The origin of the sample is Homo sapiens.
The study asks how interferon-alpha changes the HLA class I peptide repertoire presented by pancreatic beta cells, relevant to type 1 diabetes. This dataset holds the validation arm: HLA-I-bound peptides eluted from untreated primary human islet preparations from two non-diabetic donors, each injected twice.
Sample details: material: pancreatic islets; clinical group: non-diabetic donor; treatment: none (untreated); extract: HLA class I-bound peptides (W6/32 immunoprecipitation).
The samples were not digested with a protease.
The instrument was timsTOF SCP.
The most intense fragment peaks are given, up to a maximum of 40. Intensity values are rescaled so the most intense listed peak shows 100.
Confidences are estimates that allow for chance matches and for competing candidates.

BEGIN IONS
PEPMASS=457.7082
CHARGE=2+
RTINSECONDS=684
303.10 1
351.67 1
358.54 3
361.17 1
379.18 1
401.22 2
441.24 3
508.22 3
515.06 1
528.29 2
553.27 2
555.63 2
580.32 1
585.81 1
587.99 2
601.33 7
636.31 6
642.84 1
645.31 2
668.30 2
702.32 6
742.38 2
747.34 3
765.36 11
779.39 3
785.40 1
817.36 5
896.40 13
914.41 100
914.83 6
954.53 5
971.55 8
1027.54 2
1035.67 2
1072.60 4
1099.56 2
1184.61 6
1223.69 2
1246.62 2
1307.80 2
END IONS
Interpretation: PDGHTKEM
ID confidence: 99%
Other contenders: none close
Elemental formula: C37H59N11O14S; Precursor error: +6.0 ppm; Share of listed intensity explained: 60%; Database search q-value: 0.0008; Precursor neutral mass: 913.402 Da; Order not shown by the fragments: H4-T5
Fragment annotation:
645.31  y5+
702.32  y6+
351.67  y6++
817.36  y7+
508.22  b5+
636.31  b6+
765.36  b7+
747.34  b7-H2O+
914.41  precursor+